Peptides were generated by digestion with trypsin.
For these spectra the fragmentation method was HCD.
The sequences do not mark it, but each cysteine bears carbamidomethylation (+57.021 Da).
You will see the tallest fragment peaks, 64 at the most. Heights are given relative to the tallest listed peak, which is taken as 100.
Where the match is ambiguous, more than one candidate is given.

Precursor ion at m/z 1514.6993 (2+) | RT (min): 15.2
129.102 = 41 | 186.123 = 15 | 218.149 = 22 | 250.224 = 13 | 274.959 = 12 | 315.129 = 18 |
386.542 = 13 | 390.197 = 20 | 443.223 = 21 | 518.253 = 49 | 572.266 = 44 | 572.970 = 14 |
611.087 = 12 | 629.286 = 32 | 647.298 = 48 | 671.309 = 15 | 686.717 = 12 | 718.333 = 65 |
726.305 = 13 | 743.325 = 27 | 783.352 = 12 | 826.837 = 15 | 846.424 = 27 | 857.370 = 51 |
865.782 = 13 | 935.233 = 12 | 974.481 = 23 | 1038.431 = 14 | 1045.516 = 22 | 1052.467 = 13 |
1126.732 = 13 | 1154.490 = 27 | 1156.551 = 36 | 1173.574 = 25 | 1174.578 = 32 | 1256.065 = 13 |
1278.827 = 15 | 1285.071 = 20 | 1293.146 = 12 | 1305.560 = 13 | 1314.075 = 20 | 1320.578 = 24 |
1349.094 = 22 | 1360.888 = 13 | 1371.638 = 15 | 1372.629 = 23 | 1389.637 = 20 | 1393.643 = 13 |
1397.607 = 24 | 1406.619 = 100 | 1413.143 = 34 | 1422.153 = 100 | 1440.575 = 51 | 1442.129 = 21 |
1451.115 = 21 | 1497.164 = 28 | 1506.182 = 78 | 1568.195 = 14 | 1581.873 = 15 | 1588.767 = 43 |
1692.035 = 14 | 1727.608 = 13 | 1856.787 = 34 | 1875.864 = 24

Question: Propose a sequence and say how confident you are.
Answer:
- ADAGKEGNNPAENGDAKTDQAQKAEGAGDAK (0.99)

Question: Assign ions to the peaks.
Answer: {"129.102": "y1-H2O", "186.123": "int GK", "218.149": "y2", "315.129": "b4", "390.197": "y4", "443.223": "b5", "518.253": "y6", "572.266": "b6", "629.286": "b7", "647.298": "y7", "718.333": "y8", "726.305": "b8-NH3", "743.325": "b8", "846.424": "y9", "857.370": "b9", "974.481": "y10", "1045.516": "y11", "1154.490": "b12", "1156.551": "y12-NH3", "1173.574": "y12", "1174.578": "y12 iso1", "1256.065": "b25(2+)", "1285.071": "y26-NH3(2+)", "1349.094": "y27-NH3(2+)", "1371.638": "y14-H2O", "1372.629": "y14-NH3", "1389.637": "y14", "1397.607": "b29-NH3(2+)", "1413.143": "y29-NH3(2+)", "1440.575": "b15", "1506.182": "precursor-NH3(2+)", "1588.767": "y16"}